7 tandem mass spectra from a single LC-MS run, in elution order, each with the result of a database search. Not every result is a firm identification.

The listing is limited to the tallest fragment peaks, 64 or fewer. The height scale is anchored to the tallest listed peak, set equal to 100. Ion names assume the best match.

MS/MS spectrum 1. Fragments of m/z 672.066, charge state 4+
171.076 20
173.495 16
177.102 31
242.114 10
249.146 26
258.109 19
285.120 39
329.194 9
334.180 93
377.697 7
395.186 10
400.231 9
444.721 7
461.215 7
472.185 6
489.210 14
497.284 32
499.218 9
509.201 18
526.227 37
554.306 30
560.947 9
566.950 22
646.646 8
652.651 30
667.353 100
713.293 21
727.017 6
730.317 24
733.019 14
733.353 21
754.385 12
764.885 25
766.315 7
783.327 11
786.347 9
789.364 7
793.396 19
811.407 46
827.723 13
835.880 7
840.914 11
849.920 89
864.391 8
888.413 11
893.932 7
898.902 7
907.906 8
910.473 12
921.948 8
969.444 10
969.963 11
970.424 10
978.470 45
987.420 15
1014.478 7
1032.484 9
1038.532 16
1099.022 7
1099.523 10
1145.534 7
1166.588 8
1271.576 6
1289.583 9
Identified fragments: 329.19: y3 +GPR | 400.23: y4 +A | 497.28: y5 +P | 249.15: y5++ | 554.31: y6 +G | 667.35: y7 +P[Oxidation] | 334.18: y7++ | 754.39: y8 +S | 377.70: y8++ | 811.41: y9 +G | 910.47: y10 +V | 1038.53: y12 +GA | 1166.59: y13 +Q | 764.89: y17++ | 793.40: y18++ +G | 849.92: y19++ +P[Oxidation] | 566.95: y19+++ | 921.95: y21++ +GS | 978.47: y22++ +P[Oxidation] | 652.65: y22+++ | 1099.02: y25++ +P[Oxidation]GA | 733.02: y25+++ | 827.72: y28+++ +P[Oxidation]GN | 489.21: b5 | 730.32: b8 +P[Oxidation]GA | 987.42: b11 +P[Oxidation]GS | 840.91: y19-H2O++ | 969.96: y22-NH3++ | 472.19: b5-NH3 | 713.29: b8-NH3 | 177.10: a2 | 461.22: a5 | 171.08: internal P[Oxidation]G | 242.11: internal P[Oxidation]GA | 258.11: internal P[Oxidation]GS | 285.12: internal P[Oxidation]GN | 499.22: internal P[Oxidation]GAP[Oxidation]GS | 526.23: internal P[Oxidation]GNP[Oxidation]GA | 733.35: y25+++ iso1 | 1099.52: y25++ iso1
Best hit: GFP[Oxidation]GNP[Oxidation]GAP[Oxidation]GSP[Oxidation]GPAGHQGAVGSP[Oxidation]GPAGPR
Estimated confidence: 70%

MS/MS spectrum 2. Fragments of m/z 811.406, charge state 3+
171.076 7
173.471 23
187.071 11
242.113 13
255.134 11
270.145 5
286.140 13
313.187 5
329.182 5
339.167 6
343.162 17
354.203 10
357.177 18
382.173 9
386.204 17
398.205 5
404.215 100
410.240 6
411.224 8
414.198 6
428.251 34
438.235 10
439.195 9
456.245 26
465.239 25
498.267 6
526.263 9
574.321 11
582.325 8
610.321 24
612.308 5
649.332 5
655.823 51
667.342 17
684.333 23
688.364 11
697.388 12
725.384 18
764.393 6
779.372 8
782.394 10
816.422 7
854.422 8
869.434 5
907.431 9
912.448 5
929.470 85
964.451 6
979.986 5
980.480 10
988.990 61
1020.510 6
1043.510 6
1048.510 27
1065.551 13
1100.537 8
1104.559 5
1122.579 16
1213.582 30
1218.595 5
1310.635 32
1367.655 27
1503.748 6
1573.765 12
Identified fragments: -
Best hit: none found

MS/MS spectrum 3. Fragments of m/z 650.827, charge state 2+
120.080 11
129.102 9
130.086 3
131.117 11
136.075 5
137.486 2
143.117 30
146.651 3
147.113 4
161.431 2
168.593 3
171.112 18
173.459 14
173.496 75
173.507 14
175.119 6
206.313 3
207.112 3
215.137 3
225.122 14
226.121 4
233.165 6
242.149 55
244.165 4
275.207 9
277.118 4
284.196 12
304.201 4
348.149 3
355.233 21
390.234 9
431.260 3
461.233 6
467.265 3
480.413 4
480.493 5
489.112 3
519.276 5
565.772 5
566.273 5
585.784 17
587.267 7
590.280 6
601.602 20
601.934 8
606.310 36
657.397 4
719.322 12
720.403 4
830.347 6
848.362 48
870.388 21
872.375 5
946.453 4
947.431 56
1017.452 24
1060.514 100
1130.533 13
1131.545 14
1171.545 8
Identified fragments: 147.11: y1 +K | 275.21: y2 +K | 390.23: y3 +D | 519.28: y4 +E | 606.31: y5 +S | 870.39: y7 +C[Trioxidation]L | 1017.45: y8 +F | 1130.53: y9 +L | 565.77: y9++ | 171.11: b2 +AV | 284.20: b3 +L | 431.26: b4 +F | 129.10: y1-H2O | 130.09: y1-NH3 | 143.12: a2 | 120.08: immonium F | 566.27: y9++ iso1 | 1131.55: y9 iso1
Best hit: AVLFC[Trioxidation]LSEDKK
Estimated confidence: 90%
Modified residues: trioxidation on C5

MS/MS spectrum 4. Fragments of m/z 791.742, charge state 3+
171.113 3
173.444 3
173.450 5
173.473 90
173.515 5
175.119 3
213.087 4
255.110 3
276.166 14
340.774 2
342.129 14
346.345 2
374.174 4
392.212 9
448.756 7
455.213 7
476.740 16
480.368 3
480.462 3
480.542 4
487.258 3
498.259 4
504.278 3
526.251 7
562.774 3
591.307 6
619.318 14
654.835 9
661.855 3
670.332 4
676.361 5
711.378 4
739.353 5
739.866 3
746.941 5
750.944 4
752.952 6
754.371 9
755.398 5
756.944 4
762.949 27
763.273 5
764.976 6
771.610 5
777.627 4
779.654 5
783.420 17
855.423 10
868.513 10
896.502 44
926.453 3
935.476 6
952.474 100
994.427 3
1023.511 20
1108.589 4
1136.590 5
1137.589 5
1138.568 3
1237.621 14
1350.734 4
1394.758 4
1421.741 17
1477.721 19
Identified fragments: 175.12: y1 +R | 276.17: y2 +T | 504.28: y4 +LD | 591.31: y5 +S | 754.37: y6 +Y | 855.42: y7 +T | 952.47: y8 +P | 476.74: y8++ | 1023.51: y9 +A | 1136.59: y10 +L | 1477.72: y13 +PDE | 739.35: y13++ | 670.33: b6 | 783.42: b7 +L | 392.21: b7++ | 896.50: b8 +I | 448.76: b8++ | 1108.59: b10 +PD | 1237.62: b11 +E | 619.32: b11++ | 1421.74: b13 +LA | 711.38: b13++ | 935.48: b17++ | 487.26: y4-NH3 | 868.51: a8 | 213.09: internal PD | 342.13: internal PDE | 455.21: internal IPDE | 526.25: internal PDELA | 1137.59: y10 iso1
Best hit: GRP[Oxidation]VPM[Oxidation]LIPDELAPTYSLDTR
Estimated confidence: 30%
Not ruled out: GRPVP[Oxidation]M[Oxidation]LIPDELAPTYSLDTR, 30%; GRP[Oxidation]VP[Oxidation]MLIPDELAPTYSLDTR, 15%

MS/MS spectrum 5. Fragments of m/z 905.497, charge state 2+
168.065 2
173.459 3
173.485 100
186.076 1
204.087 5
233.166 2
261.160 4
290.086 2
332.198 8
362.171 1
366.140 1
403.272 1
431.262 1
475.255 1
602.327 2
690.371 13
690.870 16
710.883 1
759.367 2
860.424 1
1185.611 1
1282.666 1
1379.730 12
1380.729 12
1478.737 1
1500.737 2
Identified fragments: 602.33: y5 | 1185.61: y10 | 1282.67: y11 +P | 1379.73: y12 +P | 690.37: y12++ | 261.16: b2 +LF | 332.20: b3 +A | 431.26: b4 +V | 233.17: a2 | 403.27: a4 | 690.87: y12++ iso1 | 1380.73: y12 iso1
Best hit: LFAVPPNLQLN[Deamidated]EQGLR
Estimated confidence: 45%
Not ruled out: LFAVPPN[Deamidated]LQLNEQGLR, 35%; LFAVPPNLQ[Deamidated]LNEQGLR, 10%

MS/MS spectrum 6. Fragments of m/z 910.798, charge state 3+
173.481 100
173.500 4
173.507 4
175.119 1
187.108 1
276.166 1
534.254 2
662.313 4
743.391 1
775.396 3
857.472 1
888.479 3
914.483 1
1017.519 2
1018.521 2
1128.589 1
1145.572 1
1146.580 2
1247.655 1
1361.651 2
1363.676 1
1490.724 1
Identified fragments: 175.12: y1 +R | 276.17: y2 +T | 534.25: y4 +EE | 662.31: y5 +Q | 775.40: y6 +L | 888.48: y7 +L | 1017.52: y8 +E | 1145.57: y9 +Q | 1361.65: y11 +DT | 743.39: b7 | 1128.59: b11 | 1018.52: y8 iso1 | 1146.58: y9 iso1
Best hit: LAK[Carboxymethyl]DVASLGSQLQDTQELLQEETR
Estimated confidence: 35%

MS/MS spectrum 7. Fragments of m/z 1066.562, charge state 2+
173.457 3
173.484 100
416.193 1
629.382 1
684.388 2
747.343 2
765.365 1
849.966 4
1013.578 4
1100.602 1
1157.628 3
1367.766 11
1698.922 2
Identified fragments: 629.38: y5 | 1013.58: y9 | 1100.60: y10 +S | 1157.63: y11 +G | 1367.77: y13 +PL | 684.39: y13++ | 1698.92: y16 +PSF | 849.97: y16++ | 765.37: b8 | 416.19: b5-H2O | 747.34: b8-H2O
Best hit: TFGGAPSFPLGSPLSSPVFPR[Methyl]
Estimated confidence: 35%

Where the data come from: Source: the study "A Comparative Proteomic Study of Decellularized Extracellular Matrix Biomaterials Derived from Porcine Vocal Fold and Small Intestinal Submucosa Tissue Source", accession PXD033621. Sample source (organism): Sus scrofa. Sample details: material: small intestinal submucosa; treatment: decellularized (commercial). enzyme=trypsin. The instrument in this experiment was Orbitrap Fusion.